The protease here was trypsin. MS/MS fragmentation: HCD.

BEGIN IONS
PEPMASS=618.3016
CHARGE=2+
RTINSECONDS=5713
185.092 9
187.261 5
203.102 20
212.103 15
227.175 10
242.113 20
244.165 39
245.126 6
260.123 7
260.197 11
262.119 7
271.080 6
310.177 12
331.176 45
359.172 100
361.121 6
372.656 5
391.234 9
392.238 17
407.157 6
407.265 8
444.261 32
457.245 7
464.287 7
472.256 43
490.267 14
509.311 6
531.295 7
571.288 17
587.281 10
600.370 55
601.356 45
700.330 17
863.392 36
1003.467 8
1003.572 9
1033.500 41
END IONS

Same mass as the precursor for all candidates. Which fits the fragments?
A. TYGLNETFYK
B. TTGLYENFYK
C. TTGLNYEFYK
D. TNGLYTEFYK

The peptide is TTGLYENFYK (B). b and y ion matches: 2 for A, 8 for B, 6 for C and 2 for D.

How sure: 0.99
Fragment ions:
b2-H2O: 185.092
b2: 203.102
b3-H2O: 242.113
b3: 260.123
y2: 310.177
internal YEN: 407.157
y3: 457.245
y4: 571.288
y5: 700.330
y6: 863.392
y8: 1033.500